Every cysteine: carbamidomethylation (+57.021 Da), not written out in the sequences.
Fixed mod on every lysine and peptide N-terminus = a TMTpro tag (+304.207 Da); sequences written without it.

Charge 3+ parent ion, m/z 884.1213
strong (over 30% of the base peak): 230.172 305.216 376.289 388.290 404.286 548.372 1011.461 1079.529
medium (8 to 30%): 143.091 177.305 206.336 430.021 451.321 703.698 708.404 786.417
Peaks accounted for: y1 +K 451.32, y2 +P 548.37, y3 +C 708.40, y6 +PCN 1079.53, b1 +V 404.29, b6 1011.46, b8^2 +QK 786.42, a1 376.29, tag ion 305.22
Proposed peptide: VACTCDQKPCNCPK (90%)
Molecular formula: C91[13C]21H187N25[15N]6O33S4; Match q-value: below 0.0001; From protein: Glutamate decarboxylase 2 (Gad2, P48320); Residues: 71-84; Protein's organism: Mus musculus; Precursor neutral mass: 2649.342 Da; Residues whose order the peaks leave open: A2-D6, Q7-K8, P9-N11

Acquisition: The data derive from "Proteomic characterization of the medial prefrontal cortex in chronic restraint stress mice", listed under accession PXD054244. This sample is of Mus musculus origin. Experimental condition: material: medial prefrontal cortex. The protein sample was treated with trypsin for digestion. MS/MS acquired on Orbitrap Fusion Lumos.